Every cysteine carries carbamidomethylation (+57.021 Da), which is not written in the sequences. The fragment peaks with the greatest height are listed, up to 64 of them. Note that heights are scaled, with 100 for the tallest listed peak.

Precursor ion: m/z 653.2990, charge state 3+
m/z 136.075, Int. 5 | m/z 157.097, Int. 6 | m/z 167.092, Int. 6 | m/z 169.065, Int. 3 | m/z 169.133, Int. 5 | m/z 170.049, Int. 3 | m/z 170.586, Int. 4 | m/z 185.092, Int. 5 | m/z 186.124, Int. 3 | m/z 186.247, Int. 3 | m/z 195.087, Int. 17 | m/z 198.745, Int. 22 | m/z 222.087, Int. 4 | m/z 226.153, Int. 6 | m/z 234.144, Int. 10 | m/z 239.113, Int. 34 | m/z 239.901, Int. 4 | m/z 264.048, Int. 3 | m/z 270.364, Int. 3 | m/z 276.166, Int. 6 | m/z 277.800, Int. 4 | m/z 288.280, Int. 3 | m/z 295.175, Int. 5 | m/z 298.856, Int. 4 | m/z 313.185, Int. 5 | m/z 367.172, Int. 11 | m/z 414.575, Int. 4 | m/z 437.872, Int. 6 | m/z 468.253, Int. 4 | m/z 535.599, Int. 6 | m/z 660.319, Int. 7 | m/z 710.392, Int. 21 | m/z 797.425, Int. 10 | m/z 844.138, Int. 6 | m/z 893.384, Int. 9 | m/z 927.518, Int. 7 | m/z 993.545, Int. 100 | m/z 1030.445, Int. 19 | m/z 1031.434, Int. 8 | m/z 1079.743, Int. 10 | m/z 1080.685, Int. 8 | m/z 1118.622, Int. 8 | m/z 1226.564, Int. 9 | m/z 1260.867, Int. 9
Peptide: THQYTTPVHGEQTDESK, good
Molecular formula: C82H124N24O32
Theoretical neutral mass: 1956.8813 Da
Precursor mass error: -3.2 ppm
Bonds covered: 6 of 16
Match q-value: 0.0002
Ions assigned:
136.08 immonium Y
234.14 y2
239.11 b2
367.17 b3
893.38 y8
1030.45 y9
1226.56 y11
Likely also present: SPKPVSPQPVNR (2+, m/z 653.37): b2 185.09, b3 313.19, y6 710.39, y7 797.43, y9 993.55

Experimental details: Source organism: Schistosoma mansoni. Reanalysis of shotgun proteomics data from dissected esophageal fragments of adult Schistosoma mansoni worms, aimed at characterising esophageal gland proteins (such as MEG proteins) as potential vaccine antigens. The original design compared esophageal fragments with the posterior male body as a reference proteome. Experimental condition: material: esophageal fragment of adult worm; time: adult, 45 days after mouse infection. Proteolysis was carried out with trypsin. Which instrument? Q Exactive HF.